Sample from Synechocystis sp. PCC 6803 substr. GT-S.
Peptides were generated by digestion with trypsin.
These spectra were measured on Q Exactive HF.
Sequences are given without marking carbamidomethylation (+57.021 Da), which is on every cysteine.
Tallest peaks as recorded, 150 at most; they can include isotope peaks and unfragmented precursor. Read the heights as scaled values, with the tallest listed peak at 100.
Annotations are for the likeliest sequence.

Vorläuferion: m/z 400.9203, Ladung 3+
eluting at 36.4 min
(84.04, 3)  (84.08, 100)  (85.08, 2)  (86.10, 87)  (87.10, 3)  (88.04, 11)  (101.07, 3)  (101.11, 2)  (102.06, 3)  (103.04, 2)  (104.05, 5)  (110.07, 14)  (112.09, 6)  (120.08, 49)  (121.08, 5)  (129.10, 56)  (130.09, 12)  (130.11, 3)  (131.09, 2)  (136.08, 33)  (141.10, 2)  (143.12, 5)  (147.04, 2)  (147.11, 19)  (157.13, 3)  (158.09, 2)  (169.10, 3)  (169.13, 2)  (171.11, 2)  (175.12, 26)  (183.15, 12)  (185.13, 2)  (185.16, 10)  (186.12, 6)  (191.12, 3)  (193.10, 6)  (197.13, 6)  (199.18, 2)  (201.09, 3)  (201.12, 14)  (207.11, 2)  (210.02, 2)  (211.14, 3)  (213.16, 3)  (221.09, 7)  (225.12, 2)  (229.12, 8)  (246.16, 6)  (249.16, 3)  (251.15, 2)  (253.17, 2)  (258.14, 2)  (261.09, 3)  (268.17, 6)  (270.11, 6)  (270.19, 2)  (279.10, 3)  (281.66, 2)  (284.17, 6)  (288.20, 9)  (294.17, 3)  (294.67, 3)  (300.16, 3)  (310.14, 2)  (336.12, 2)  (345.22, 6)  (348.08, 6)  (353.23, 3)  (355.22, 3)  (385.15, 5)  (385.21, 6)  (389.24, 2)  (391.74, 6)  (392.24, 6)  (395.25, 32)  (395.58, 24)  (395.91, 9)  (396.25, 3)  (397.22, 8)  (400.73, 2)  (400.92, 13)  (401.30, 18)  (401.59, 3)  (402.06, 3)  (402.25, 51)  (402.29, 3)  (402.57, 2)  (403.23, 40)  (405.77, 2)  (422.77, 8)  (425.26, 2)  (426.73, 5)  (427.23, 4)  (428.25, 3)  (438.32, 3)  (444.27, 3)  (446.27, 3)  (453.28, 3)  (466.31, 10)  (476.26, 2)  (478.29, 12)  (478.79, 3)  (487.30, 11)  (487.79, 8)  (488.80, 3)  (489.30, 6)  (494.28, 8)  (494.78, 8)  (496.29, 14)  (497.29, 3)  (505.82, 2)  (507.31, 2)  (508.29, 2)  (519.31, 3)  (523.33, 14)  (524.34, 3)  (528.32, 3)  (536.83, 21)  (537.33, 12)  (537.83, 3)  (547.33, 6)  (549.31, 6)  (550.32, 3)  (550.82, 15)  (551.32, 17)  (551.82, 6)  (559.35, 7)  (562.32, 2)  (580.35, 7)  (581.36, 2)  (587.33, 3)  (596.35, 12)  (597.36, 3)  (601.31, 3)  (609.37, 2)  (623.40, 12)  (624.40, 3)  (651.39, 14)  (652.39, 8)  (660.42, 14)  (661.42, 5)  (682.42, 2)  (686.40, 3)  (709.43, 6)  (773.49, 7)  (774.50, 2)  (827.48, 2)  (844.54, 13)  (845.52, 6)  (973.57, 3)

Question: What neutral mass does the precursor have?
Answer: (m/z − 1.00728) × 3 = 1199.739 Da.

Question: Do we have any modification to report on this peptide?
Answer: No modification to report.

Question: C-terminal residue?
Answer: Lysine, i.e. K.

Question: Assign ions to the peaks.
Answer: 147.11 y1 +K, 547.33 y4 +RPF, 660.42 y5 +I, 773.49 y6 +I, 844.54 y7 +A, 422.77 y7^2+, 973.57 y8 +E, 487.30 y8^2+, 536.83 y9^2+ +V, 428.25 b4, 405.77 b7^2+ +IIR, 129.10 y1-H2O, 130.09 y1-NH3, 478.29 y8-H2O^2+, 528.32 y9-NH3^2+, 211.14 b2-NH3, 523.33 b5-H2O, 519.31 b9-NH3^2+, 101.11 a1, 395.25 parent-NH3^3+, 400.92 parent^3+, 300.16 internal VEA, 84.04 imm. E-H2O, 84.08 imm. K-NH3, 86.10 imm. L/I, 102.06 imm. E, 112.09 imm. R-NH3, 120.08 imm. F, 85.08 imm. K-NH3 M+1, 87.10 imm. L/I M+1, 121.08 imm. F M+1, 130.11 y1-H2O M+1, 131.09 y1-NH3 M+1, 395.58 parent-NH3^3+ M+1, 395.91 parent-NH3^3+ M+2, 396.25 parent-NH3^3+ M+3, 478.79 y8-H2O^2+ M+1, 487.79 y8^2+ M+1, 524.34 b5-H2O M+1, 537.33 y9^2+ M+1, 537.83 y9^2+ M+2, 661.42 y5 M+1, 774.50 y6 M+1

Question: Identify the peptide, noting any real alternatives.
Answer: KVEAIIRPFK
Match probability: 99%
Alternatives: none found

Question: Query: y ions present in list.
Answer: y1, y4, y5, y6, y7, y8 and y9.

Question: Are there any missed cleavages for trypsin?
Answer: Yes, 1; the enzyme did not cut after K1.

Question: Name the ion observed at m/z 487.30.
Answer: Ion y8^2+ is the peak at m/z 487.30: the last 8 residues (EAIIRPFK), charge 2+.